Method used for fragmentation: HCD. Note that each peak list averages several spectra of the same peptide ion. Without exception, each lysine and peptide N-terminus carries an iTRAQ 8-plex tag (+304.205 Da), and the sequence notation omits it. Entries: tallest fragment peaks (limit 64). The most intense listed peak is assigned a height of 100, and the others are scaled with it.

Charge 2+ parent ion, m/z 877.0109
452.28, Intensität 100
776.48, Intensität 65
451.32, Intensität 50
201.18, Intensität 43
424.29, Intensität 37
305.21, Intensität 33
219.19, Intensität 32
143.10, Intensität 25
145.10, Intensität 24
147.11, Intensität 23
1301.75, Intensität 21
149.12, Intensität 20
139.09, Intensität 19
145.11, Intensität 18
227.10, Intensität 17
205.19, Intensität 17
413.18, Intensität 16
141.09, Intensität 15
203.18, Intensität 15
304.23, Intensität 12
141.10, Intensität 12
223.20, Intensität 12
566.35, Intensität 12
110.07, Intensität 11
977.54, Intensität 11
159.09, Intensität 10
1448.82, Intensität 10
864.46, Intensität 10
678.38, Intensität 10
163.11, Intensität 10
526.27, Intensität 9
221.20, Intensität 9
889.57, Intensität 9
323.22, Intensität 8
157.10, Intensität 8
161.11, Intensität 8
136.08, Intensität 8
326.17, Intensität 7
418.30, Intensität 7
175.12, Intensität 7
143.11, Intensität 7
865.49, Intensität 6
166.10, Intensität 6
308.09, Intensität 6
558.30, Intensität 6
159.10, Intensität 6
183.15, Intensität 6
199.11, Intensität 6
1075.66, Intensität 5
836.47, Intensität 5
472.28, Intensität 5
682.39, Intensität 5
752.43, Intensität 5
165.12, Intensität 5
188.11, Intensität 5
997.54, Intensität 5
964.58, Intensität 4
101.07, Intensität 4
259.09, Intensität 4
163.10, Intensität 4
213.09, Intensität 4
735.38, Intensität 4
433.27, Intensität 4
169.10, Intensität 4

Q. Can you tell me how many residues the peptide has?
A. 9 amino acid residues.

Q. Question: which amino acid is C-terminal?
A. K, lysine.

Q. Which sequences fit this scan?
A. FPEWLPLDK, probability 0.99

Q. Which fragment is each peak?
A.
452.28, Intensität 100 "b1"
776.48, Intensität 65 "y4"
451.32, Intensität 50 "y1"
201.18, Intensität 43 "?"
424.29, Intensität 37 "a1"
305.21, Intensität 33 "intact tag"
219.19, Intensität 32 "?"
143.10, Intensität 25 "?"
145.10, Intensität 24 "?"
147.11, Intensität 23 "?"
1301.75, Intensität 21 "y8"
149.12, Intensität 20 "?"
139.09, Intensität 19 "?"
145.11, Intensität 18 "?"
227.10, Intensität 17 "?"
205.19, Intensität 17 "?"
413.18, Intensität 16 "int(PEW)"
141.09, Intensität 15 "?"
203.18, Intensität 15 "?"
304.23, Intensität 12 "?"
141.10, Intensität 12 "?"
223.20, Intensität 12 "?"
566.35, Intensität 12 "y2"
110.07, Intensität 11 "?"
977.54, Intensität 11 "b5"
159.09, Intensität 10 "imm. W"
1448.82, Intensität 10 "?"
864.46, Intensität 10 "b4"
678.38, Intensität 10 "b3"
163.11, Intensität 10 "?"
526.27, Intensität 9 "int(PEWL)"
221.20, Intensität 9 "?"
889.57, Intensität 9 "y5"
323.22, Intensität 8 "?"
157.10, Intensität 8 "?"
161.11, Intensität 8 "?"
136.08, Intensität 8 "?"
326.17, Intensität 7 "int(PLD)"
418.30, Intensität 7 "?"
175.12, Intensität 7 "?"
143.11, Intensität 7 "?"
865.49, Intensität 6 "?"
166.10, Intensität 6 "?"
308.09, Intensität 6 "?"
558.30, Intensität 6 "?"
159.10, Intensität 6 "?"
183.15, Intensität 6 "?"
199.11, Intensität 6 "?"
1075.66, Intensität 5 "y6"
836.47, Intensität 5 "a4"
472.28, Intensität 5 "?"
682.39, Intensität 5 "?"
752.43, Intensität 5 "?"
165.12, Intensität 5 "?"
188.11, Intensität 5 "?"
997.54, Intensität 5 "?"
964.58, Intensität 4 "?"
101.07, Intensität 4 "?"
259.09, Intensität 4 "?"
163.10, Intensität 4 "?"
213.09, Intensität 4 "?"
735.38, Intensität 4 "?"
433.27, Intensität 4 "?"
169.10, Intensität 4 "?"